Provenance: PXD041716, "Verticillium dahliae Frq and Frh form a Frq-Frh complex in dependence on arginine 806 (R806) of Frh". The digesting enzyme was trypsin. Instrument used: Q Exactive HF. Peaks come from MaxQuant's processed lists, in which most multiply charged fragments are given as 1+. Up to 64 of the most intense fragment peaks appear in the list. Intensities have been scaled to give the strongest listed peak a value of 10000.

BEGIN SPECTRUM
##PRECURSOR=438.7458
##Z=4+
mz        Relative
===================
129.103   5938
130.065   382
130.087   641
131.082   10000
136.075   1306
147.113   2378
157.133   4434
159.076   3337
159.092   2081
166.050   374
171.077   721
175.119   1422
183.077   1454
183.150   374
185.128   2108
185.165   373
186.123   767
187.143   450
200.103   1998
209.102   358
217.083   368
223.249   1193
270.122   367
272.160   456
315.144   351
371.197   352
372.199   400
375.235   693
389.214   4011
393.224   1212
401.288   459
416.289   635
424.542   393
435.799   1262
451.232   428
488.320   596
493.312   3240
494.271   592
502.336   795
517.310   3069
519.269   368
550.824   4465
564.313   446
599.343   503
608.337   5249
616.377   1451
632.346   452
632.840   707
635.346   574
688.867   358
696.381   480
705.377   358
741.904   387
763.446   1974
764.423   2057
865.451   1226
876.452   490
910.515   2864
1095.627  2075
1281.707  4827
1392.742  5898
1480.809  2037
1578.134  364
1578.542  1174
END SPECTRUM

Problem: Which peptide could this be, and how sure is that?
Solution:
1. SALAQWGKFFVKGGQK, probability 99%

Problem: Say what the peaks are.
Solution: a2 131.082, y1-H2O 129.103, y12-NH3 1392.742, y11 1281.707, int. AL-CO 157.133, y4 389.214, b2 159.076, y5 517.310, y8 910.515, y1 147.113, int. AL 185.128, imm W 159.092, y10 1095.627, y13 1480.809, int. AQ 200.103, y7 763.446, y6 616.377, int. GK 186.123, y11-NH3++ 632.840, y1-NH3 130.087, y13+++ 494.271, b3 272.160, int. WGKF 519.269, int. QW 315.144

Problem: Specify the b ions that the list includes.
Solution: b2 and b3.